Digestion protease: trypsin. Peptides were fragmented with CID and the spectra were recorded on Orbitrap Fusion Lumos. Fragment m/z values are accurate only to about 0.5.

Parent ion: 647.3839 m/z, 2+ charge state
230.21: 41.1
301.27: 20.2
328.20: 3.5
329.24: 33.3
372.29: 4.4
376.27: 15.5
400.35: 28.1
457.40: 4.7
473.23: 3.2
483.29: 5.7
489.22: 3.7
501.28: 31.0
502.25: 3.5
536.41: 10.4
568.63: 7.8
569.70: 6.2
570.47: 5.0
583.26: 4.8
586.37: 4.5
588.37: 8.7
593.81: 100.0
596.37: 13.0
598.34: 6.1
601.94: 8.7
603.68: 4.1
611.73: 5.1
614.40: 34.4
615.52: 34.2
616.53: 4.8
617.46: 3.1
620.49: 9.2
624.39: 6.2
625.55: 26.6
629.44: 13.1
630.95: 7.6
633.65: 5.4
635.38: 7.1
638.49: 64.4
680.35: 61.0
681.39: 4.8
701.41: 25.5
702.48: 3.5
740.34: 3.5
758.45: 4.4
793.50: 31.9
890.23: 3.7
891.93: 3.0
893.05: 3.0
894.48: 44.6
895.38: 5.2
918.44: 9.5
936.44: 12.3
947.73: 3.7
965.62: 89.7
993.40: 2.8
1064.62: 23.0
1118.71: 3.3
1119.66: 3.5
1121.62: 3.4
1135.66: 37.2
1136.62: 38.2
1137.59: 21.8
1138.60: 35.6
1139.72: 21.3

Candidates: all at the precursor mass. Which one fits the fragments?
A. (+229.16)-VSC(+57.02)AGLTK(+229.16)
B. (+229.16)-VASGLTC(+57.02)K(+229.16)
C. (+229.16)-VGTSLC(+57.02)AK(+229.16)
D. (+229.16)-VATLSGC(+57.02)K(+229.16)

D, sequence (+229.16)-VATLSGC(+57.02)K(+229.16).

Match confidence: 99%
Matched peaks:
376.27	y1
536.41	y2
680.35	y4
793.50	y5
894.48	y6
965.62	y7
329.24	b1
400.35	b2
501.28	b3
614.40	b4
701.41	b5
758.45	b6
918.44	b7
596.37	b4-H2O
301.27	a1
372.29	a2
473.23	a3
586.37	a4
638.49	precursor-H2O 2+
502.25	b3 iso1
681.39	y4 iso1
702.48	b5 iso1
895.38	y6 iso1